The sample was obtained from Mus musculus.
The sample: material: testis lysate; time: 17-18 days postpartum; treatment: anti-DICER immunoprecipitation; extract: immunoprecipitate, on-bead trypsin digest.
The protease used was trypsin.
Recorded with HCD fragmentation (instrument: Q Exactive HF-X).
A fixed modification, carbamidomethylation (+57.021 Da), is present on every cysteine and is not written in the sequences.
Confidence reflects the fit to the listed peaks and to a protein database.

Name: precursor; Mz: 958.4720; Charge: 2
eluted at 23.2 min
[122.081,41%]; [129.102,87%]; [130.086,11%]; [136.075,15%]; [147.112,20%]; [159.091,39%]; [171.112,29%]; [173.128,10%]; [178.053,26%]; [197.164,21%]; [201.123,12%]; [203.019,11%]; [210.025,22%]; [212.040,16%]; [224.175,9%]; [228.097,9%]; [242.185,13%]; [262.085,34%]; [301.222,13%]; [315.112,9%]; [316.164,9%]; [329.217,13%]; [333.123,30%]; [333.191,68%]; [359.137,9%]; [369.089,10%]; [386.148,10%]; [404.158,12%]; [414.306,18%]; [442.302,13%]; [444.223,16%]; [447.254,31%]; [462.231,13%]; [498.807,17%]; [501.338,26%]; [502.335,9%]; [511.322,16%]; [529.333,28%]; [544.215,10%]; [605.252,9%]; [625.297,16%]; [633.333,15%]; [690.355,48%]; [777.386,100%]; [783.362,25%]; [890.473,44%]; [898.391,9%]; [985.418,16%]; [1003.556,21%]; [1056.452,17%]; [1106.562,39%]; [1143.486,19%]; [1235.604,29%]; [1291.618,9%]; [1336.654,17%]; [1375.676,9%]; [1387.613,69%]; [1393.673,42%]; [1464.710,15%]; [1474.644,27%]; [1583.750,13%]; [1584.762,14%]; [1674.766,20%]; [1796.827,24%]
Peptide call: KISLSPFSASDSAYEWK
Certainty: near certain, 99%
Modified residues: none
Elemental formula: C88H130N20O28
Calculated monoisotopic mass: 1914.9363 Da
Mass error: -3.6 ppm
Share of listed intensity explained: 46%
Bonds covered: 13 of 16
Taxon: Mus musculus
Order taken from the database: K1-I2, P6-F7, S12-A13
Matched peaks: 147.112 y1, 333.191 y2, 462.231 y3, 625.297 y4, 783.362 y6, 898.391 y7, 985.418 y8, 1056.452 y9, 1143.486 y10, 1387.613 y12, 1474.644 y13, 1674.766 y15, 242.185 b2, 329.217 b3, 442.302 b4, 529.333 b5, 1583.750 b15, 129.102 y1-H2O, 130.086 y1-NH3, 316.164 y2-NH3, 444.223 y3-H2O, 224.175 b2-H2O, 511.322 b5-H2O, 301.222 a3, 414.306 a4, 501.338 a5, 605.252 PFSASD internal, 136.075 imm Y, 159.091 imm W, 1584.762 b15 iso1